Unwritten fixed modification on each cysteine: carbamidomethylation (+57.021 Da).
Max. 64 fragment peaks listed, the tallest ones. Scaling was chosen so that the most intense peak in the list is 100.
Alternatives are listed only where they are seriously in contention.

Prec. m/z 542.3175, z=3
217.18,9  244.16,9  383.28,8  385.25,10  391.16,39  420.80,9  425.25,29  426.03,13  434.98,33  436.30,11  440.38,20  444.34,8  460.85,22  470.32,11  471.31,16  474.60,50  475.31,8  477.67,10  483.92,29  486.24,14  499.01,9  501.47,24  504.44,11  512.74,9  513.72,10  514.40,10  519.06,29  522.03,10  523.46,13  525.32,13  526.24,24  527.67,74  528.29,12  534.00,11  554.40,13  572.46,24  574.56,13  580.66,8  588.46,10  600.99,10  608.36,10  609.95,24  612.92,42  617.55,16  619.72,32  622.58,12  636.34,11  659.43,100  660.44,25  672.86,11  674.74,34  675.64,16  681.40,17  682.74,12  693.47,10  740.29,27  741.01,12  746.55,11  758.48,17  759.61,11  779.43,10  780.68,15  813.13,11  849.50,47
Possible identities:
1. QRLPADVSVSAILQK [secure]
Chemical formula: C71H125N21O22
Calculated mass: 1623.9308 Da
Precursor mass error: -0.1 ppm
Share of listed intensity explained: 36%
Bond coverage: 7 of 14
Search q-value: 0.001
Source protein: Tetratricopeptide repeat (Tb06.4F7.470, Q585Z1)
Species: Trypanosoma brucei
Residues the ladder does not order: Q1-D6, L13-K15
Peak identities:
y4: 501.47
y5: 572.46
y6: 659.43
y7: 758.48
b6: 681.40
b7²⁺: 391.16
b9²⁺: 483.92
b10²⁺: 527.67
b12²⁺: 619.72
b8-H2O: 849.50
y6 isotope: 660.44
y7 isotope: 759.61

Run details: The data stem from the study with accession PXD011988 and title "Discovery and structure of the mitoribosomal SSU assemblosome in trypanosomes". The sample comes from Trypanosoma brucei brucei TREU927. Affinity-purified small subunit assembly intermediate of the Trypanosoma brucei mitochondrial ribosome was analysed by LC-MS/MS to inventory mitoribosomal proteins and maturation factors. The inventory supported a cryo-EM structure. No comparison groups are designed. Conditions of this sample: strain: TREU927; material: affinity-purified mitoribosomal small subunit assembly intermediate. Enzymatic digestion was performed using trypsin. Analysis was carried out on LTQ Orbitrap Elite. Low-resolution MS/MS; allow 0.5 m/z on fragment masses.